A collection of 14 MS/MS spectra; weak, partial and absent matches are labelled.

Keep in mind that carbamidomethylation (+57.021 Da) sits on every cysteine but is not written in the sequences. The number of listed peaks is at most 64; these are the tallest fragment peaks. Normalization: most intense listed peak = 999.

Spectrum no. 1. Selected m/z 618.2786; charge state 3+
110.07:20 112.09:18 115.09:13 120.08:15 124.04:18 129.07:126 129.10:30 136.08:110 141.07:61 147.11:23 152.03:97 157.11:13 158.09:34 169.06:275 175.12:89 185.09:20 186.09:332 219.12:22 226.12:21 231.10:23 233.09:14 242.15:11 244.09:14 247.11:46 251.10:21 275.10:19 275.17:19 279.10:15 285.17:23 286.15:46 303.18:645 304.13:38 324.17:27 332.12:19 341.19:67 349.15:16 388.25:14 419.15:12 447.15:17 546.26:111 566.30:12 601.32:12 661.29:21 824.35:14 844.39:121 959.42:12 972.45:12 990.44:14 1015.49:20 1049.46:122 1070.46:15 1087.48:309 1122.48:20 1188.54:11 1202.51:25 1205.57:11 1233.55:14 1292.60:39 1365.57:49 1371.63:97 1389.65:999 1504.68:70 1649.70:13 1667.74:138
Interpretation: GQYDPSRPQYDQDQR [confident]
Peaks accounted for: y11 at 1389.65, y2 at 303.18, b2 at 186.09, b2-17 at 169.06, y13 at 1667.74, y8 at 1049.46, y4 at 546.26, immonium Y at 136.08, y11-18 at 1371.63, y1 at 175.12, y12 at 1504.68, internal-PSR at 341.19, y2-17 at 286.15, y10 at 1292.60, a2 at 158.09, y2-18 at 285.17, y5 at 661.29, internal-PQ at 226.12, internal-PS at 185.09, b3-17 at 332.12, immonium R-17 at 112.09, b4-17 at 447.15, b3 at 349.15, internal-YD at 279.10, internal-DQ at 244.09, y6 at 824.35, y1-18 at 157.11, internal-PSRPQ at 566.30, y9-17 at 1188.54, y9 at 1205.57

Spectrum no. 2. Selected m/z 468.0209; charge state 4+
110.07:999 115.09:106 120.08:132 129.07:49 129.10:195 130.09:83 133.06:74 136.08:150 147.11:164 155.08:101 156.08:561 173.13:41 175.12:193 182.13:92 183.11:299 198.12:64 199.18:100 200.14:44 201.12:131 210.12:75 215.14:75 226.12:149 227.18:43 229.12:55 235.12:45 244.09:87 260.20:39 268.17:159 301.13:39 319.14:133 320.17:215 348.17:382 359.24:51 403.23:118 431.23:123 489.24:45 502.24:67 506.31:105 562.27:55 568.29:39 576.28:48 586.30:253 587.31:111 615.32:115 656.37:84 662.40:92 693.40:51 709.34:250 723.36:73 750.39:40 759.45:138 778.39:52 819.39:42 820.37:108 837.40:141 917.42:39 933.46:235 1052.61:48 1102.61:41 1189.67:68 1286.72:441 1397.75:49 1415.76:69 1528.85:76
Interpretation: QVIIEPHRHPGVFIAR [confident]
Peaks accounted for: immonium H at 110.07, y11 at 1286.72, y1 at 175.12, y7 at 759.45, immonium F at 120.08, internal-HRH at 431.23, y4 at 506.31, y6 at 662.40, y13 at 1528.85, b2-18 at 210.12, y12 at 1415.76, y10 at 1189.67, y3 at 359.24, y12-18 at 1397.75, y9 at 1052.61, a2 at 200.14

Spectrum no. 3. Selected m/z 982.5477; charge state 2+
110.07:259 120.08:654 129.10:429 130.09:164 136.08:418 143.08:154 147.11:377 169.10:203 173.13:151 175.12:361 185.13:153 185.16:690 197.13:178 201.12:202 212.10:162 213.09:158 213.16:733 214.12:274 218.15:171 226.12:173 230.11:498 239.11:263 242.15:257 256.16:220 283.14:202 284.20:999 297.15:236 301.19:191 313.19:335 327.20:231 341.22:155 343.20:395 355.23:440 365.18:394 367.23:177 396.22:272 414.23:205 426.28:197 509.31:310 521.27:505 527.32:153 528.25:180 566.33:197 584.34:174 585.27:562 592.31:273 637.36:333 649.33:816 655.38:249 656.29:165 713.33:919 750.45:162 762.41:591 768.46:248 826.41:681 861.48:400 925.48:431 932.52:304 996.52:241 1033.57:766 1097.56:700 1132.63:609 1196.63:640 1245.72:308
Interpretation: VIAAATQLVTAVLGAGYM[Oxidation]AK [confident]
Peaks accounted for: b3 at 284.20, y7 at 713.33, y7-64 at 649.33, y11-64 at 1033.57, b2 at 213.16, y11 at 1097.56, a2 at 185.16, y8 at 826.41, y12 at 1196.63, y12-64 at 1132.63, y8-64 at 762.41, y5 at 585.27, y5-64 at 521.27, internal-TQ at 230.11, b4 at 355.23, y9 at 925.48, y1-18 at 129.10, immonium Y at 136.08, y9-64 at 861.48, internal-TQL at 343.20, y3 at 365.18, y1 at 147.11, b7-18 at 637.36, b6-18 at 509.31, y13-64 at 1245.72, y10-64 at 932.52, internal-AAA at 214.12, y6-64 at 592.31, internal-QL at 242.15, b7 at 655.38, b8 at 768.46, y10 at 996.52, internal-IAAA at 327.20, internal-IAA at 256.16, internal-ATQL at 414.23, y2-17 at 201.12, b5 at 426.28, y3-64 at 301.19, y4 at 528.25, y2 at 218.15, y1-17 at 130.09, b8-18 at 750.45, internal-TQ-18 at 212.10, internal-QLV at 341.22, internal-AA at 143.08, internal-IA at 185.13, b6 at 527.32

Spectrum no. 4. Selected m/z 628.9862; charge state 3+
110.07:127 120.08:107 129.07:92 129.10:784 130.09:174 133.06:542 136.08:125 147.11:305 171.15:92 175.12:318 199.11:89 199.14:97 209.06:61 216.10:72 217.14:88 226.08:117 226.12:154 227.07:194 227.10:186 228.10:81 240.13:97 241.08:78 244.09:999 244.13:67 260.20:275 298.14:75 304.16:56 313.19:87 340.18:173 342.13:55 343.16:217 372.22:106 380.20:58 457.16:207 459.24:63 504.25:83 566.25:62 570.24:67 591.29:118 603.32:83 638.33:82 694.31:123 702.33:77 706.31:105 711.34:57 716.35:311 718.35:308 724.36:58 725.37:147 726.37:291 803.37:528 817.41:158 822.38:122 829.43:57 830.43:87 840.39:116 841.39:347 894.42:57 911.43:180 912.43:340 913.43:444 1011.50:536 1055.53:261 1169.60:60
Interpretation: KEESLDKPELPEDDLK [tentative]; or KEESLDKPELPDEDLK [tentative]
More than one peptide fits the precursor and some of the fragments.
Peaks accounted for (first sequence): y1-18 at 129.10, y6 at 716.35, y1 at 147.11, y2 at 260.20, y9 at 1055.53, y1-17 at 130.09, b2-18 at 240.13, b7 at 830.43, b6 at 702.33, b10 at 1169.60, y7 at 829.43

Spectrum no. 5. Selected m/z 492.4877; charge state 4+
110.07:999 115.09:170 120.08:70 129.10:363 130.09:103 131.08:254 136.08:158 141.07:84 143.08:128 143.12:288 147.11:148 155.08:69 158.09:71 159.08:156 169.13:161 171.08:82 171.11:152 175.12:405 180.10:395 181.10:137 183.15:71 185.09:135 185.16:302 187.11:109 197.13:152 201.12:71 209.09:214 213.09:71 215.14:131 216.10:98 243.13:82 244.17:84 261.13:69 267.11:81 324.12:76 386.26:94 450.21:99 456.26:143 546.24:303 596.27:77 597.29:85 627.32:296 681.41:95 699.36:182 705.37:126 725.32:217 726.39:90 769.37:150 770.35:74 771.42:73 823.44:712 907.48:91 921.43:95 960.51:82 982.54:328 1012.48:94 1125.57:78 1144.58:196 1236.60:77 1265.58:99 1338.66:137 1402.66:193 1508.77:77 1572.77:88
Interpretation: EPDPPGTEPSHPVSEHVR [fairly confident]
Peaks accounted for: immonium H at 110.07, y7 at 823.44, y1 at 175.12, y5 at 627.32, b2-18 at 209.09, y10 at 1144.58, y6 at 726.39, y8 at 960.51, b3-18 at 324.12, y1-17 at 158.09

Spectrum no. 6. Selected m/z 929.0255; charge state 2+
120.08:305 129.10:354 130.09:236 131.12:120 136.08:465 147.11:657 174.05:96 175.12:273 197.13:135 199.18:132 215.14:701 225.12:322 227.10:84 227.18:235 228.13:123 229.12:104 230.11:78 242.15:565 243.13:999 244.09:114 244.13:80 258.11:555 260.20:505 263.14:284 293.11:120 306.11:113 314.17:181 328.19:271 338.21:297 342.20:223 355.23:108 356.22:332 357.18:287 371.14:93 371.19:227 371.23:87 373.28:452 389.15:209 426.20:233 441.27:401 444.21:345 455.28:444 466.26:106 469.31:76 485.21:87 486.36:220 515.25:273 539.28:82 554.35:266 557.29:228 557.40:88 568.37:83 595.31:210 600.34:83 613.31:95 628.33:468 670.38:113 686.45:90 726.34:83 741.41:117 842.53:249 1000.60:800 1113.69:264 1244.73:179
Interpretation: ELLQEMIASGVEAIIIK [confident]
Peaks accounted for: b2 at 243.13, y10 at 1000.60, a2 at 215.14, y1 at 147.11, internal-LQ at 242.15, internal-QE at 258.11, y2 at 260.20, y3 at 373.28, y1-18 at 129.10, b3 at 356.22, b2-18 at 225.12, b3-18 at 338.21, internal-GVEA at 357.18, y11 at 1113.69, y8 at 842.53, y1-17 at 130.09, internal-LL at 227.18, internal-LQE at 371.19, y4 at 486.36, b5-18 at 595.31, internal-QEM at 389.15, internal-EAI at 314.17, y12 at 1244.73, internal-LL-28 at 199.18, internal-LLQ at 355.23, b4-18 at 466.26, internal-VE at 229.12, b5 at 613.31, y6 at 686.45, y5 at 557.40, b6-18 at 726.34, internal-QE-28 at 230.11

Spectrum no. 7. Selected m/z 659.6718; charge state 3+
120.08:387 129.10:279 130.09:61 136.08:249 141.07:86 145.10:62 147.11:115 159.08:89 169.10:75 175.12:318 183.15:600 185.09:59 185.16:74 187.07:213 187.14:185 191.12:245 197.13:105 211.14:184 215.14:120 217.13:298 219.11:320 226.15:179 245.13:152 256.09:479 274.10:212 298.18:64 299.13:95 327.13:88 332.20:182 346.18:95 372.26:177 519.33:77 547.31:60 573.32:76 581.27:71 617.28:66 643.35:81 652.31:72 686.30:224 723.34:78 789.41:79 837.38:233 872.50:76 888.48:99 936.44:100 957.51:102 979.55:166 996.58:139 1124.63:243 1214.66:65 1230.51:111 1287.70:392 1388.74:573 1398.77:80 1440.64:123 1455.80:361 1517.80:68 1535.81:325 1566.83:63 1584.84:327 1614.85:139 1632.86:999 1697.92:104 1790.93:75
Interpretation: ADSAPFTYGAPGLRPGMLR [confident]
Peaks accounted for: y15 at 1632.86, y13 at 1388.74, b3-18 at 256.09, y12 at 1287.70, immonium F at 120.08, y14 at 1535.81, y1 at 175.12, internal-PF-28 at 217.13, immonium Y at 136.08, y11 at 1124.63, b2 at 187.07, b3 at 274.10, y9-17 at 979.55, internal-PF at 245.13, y15-18 at 1614.85, y9 at 996.58, internal-PFT at 346.18, a2 at 159.08, b4-18 at 327.13, y5 at 573.32, y17 at 1790.93, internal-AP at 169.10, y14-18 at 1517.80

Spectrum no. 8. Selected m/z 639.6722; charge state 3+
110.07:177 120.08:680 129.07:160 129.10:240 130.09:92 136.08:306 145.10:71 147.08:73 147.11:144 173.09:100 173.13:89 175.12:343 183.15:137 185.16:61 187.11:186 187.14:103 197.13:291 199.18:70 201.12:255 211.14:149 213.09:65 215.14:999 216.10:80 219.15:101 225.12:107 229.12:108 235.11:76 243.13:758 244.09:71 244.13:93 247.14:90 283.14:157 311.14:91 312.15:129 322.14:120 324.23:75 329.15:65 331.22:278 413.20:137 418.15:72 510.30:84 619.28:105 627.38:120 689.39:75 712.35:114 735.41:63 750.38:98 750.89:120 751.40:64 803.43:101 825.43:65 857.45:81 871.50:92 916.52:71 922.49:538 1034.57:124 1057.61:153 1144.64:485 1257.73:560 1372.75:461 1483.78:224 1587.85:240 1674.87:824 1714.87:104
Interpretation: EISSQDISGALSLIGDRR [fairly confident]
Peaks accounted for: a2 at 215.14, y16 at 1674.87, b2 at 243.13, y12 at 1257.73, y11 at 1144.64, y13 at 1372.75, y1 at 175.12, y2 at 331.22, internal-IS at 201.12, y15 at 1587.85, y14-17 at 1483.78, internal-GA at 129.07, y10 at 1057.61, b3-18 at 312.15, internal-DI at 229.12, b2-18 at 225.12, internal-IS-28 at 173.13, internal-SQ at 216.10, internal-SSQD at 418.15, internal-QD at 244.09

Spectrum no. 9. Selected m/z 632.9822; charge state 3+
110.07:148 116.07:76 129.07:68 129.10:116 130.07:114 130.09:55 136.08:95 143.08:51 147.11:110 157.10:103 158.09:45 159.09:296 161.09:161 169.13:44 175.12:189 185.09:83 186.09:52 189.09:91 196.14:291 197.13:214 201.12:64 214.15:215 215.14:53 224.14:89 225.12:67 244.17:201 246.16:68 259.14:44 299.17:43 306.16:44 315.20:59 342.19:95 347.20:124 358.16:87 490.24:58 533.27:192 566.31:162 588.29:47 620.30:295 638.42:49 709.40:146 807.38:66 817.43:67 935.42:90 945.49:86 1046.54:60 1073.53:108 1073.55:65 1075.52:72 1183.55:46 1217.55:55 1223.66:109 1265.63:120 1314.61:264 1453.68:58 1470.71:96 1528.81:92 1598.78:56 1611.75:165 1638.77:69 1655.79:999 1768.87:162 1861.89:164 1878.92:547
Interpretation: QLGQRPPGQEWSGEATR [confident]
Peaks accounted for: y15 at 1655.79, immonium W at 159.09, y6 at 620.30, y12 at 1314.61, a2 at 214.15, y5 at 533.27, y1 at 175.12, b5-17 at 566.31, y16 at 1768.87, y3 at 347.20, y13 at 1470.71, internal-GQR at 342.19, y8 at 935.42, b2-18 at 224.14, b9-17 at 945.49, y15-17 at 1638.77, b2-17 at 225.12, b8-17 at 817.43, b10-18 at 1073.55, y13-17 at 1453.68, y14 at 1598.78, y11 at 1217.55, internal-GQ at 186.09, y1-17 at 158.09, y2-17 at 259.14, b3 at 299.17

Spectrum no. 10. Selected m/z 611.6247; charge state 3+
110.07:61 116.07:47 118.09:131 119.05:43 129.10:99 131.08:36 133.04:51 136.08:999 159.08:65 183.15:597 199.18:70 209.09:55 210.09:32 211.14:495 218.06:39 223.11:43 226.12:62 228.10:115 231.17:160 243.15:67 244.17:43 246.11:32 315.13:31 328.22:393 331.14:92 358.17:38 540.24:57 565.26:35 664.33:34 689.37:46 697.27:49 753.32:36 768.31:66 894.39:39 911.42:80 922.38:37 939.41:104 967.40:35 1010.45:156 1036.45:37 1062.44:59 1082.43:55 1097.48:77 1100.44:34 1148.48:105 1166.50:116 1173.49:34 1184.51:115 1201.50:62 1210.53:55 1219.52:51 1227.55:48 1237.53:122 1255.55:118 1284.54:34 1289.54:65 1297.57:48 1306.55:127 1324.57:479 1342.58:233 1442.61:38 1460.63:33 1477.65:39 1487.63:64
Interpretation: NKDNHCGIASSASYPLV [confident]
Peaks accounted for: immonium Y at 136.08, internal-PL-28 at 183.15, internal-PL at 211.14, b13-18 at 1324.57, y3 at 328.22, b13 at 1342.58, y2 at 231.17, b9 at 1010.45, y1 at 118.09, b12-18 at 1237.53, b12 at 1255.55, b11-18 at 1166.50, b11 at 1184.51, b4-17^2+ at 228.10, b8 at 939.41, internal-CGI at 331.14, a8 at 911.42, b10 at 1097.48, b2 at 243.15, internal-AS at 159.08, b14-18 at 1487.63, b2-17 at 226.12, immonium H at 110.07, b10-18^2+ at 540.24, immonium C(cam) at 133.04, a12 at 1227.55, internal-CG at 218.06, b3 at 358.17, b8-17 at 922.38, internal-AS-28 at 131.08, b14^2+ at 753.32, internal-ASS at 246.11

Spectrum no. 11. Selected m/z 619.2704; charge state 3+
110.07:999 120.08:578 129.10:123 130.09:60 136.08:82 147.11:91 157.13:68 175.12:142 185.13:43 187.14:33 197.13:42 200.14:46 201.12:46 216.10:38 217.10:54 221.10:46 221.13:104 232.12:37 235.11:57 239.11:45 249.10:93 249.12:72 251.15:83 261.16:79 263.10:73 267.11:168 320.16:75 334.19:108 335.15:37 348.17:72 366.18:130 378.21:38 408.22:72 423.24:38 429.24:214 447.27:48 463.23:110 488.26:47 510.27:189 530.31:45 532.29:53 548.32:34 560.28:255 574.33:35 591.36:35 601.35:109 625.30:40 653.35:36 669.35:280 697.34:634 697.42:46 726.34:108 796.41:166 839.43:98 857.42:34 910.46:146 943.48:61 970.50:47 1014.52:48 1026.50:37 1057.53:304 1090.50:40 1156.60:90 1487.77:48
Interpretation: FDEM[Oxidation]NIM[Oxidation]ETFHPANK [fairly confident]
Peaks accounted for: immonium H at 110.07, immonium F at 120.08, y4 at 429.24, y7-18 at 796.41, y1-18 at 129.10, y8-18^2+ at 463.23, y1 at 147.11, y2 at 261.16, b2 at 263.10, y8 at 943.48, y1-17 at 130.09, a2 at 235.11, y9 at 1090.50, y9-64 at 1026.50

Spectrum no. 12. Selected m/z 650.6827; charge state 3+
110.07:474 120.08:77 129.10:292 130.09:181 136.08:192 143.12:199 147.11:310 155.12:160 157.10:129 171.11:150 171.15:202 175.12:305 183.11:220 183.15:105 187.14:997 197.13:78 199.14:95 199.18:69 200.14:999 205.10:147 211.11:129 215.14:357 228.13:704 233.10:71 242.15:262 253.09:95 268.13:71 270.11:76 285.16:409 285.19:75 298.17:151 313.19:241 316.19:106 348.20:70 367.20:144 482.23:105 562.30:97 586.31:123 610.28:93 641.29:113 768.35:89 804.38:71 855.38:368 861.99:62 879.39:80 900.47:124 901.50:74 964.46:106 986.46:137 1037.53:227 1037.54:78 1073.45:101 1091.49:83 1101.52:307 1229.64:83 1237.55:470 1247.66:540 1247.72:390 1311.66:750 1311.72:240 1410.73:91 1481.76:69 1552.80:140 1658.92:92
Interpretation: NLGLAAVPLHGQM[Oxidation]SQNKR [confident]
Peaks accounted for: a2 at 200.14, y11 at 1311.66, b2 at 228.13, y11-64 at 1247.66, immonium H at 110.07, b3 at 285.16, y9 at 1101.52, y1 at 175.12, internal-GLA at 242.15, internal-GLAA at 313.19, y9-64 at 1037.53, y14 at 1552.80, b2-17 at 211.11, y8-64 at 900.47, y8 at 964.46, y16-64 at 1658.92, y12 at 1410.73, b3-17 at 268.13, internal-PLH at 348.20, y13 at 1481.76

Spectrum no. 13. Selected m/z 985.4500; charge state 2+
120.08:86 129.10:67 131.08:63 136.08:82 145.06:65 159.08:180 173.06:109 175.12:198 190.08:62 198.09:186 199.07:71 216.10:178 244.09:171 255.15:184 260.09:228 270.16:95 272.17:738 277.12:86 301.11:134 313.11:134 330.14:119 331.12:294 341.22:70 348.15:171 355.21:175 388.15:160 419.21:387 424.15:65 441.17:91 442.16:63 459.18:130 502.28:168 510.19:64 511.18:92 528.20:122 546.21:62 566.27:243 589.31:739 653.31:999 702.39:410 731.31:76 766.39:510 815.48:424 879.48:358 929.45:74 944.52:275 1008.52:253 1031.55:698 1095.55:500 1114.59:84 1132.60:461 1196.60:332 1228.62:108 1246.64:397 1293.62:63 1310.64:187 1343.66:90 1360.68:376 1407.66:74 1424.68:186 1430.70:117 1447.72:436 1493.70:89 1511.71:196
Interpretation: ASGDQSNNTSELLSFM[Oxidation]PR [confident]
Peaks accounted for: y5 at 653.31, y5-64 at 589.31, y2 at 272.17, y9-64 at 1031.55, y6 at 766.39, y9 at 1095.55, y10-64 at 1132.60, y13-64 at 1447.72, y7-64 at 815.48, y6-64 at 702.39, y11-64 at 1246.64, y3 at 419.21, y12-64 at 1360.68, y7 at 879.48, y10 at 1196.60, b4 at 331.12, y8-64 at 944.52, y8 at 1008.52, y4 at 566.27, internal-SGD at 260.09, y1 at 175.12, y13 at 1511.71, y11 at 1310.64, b3-18 at 198.09, y12 at 1424.68, y2-17 at 255.15, b2 at 159.08, b3 at 216.10, y3-64 at 355.21, internal-DQ at 244.09, y4-64 at 502.28, internal-SGDQ at 388.15, internal-GDQ at 301.11, b4-18 at 313.11, b5 at 459.18, b6-18 at 528.20, internal-QSN at 330.14, internal-GD at 173.06, b5-18 at 441.17, y13-18 at 1493.70, immonium F at 120.08, y12-17 at 1407.66, internal-SG at 145.06, y11-17 at 1293.62, b5-17 at 442.16, a2 at 131.08, b6 at 546.21

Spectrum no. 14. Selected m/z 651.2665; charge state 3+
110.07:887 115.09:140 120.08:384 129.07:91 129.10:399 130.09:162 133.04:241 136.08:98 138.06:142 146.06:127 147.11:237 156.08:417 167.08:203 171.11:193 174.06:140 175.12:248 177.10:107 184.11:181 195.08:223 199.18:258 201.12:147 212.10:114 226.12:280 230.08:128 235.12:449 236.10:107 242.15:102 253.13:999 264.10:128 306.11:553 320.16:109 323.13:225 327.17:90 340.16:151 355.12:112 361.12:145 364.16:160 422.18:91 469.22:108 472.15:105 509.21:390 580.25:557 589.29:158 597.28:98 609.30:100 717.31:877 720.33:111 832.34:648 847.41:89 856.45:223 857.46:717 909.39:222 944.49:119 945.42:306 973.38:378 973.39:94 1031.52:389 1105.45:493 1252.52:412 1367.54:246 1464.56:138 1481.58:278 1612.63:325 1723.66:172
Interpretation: NPQMNDFCIDHASCSR [confident]
Peaks accounted for: immonium H at 110.07, y6 at 717.31, y7 at 832.34, y5 at 580.25, y9 at 1105.45, y10 at 1252.52, y4 at 509.21, immonium F at 120.08, y13 at 1612.63, y8 at 945.42, internal-PQ at 226.12, y12 at 1481.58, y1 at 175.12, y11 at 1367.54, immonium C(cam) at 133.04, b3-17 at 323.13, b2-17 at 195.08, a2 at 184.11, y14-17 at 1723.66, b3 at 340.16, internal-MND at 361.12, y12-17 at 1464.56, internal-ND at 230.08, b2 at 212.10, y3 at 422.18

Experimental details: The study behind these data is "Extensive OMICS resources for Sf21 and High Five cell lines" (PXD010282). Species in the dataset: Spodoptera frugiperda and Trichoplusia ni. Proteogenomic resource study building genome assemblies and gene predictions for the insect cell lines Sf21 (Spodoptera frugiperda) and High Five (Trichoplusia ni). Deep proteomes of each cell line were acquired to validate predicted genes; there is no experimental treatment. Proteins were proteolysed with trypsin. Charge deconvolution was applied to those fragments whose charge was readable.